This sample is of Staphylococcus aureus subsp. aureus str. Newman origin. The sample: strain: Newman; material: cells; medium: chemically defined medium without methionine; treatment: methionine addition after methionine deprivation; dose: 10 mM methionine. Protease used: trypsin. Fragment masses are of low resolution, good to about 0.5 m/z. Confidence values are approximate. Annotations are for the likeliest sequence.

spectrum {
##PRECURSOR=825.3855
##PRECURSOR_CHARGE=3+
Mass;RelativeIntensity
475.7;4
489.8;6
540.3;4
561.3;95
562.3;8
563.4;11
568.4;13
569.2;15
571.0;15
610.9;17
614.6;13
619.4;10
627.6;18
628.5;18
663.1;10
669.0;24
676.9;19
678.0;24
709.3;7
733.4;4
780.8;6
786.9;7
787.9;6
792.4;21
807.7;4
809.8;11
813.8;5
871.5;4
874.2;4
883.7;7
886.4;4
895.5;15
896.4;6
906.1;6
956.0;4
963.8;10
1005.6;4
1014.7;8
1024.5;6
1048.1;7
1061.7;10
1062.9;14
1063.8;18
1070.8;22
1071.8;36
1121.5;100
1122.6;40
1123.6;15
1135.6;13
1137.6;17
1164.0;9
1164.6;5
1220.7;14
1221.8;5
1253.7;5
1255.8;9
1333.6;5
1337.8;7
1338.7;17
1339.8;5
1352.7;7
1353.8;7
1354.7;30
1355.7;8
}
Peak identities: nothing assigned
First choice: no reliable match
Precursor neutral mass: 2473.135 Da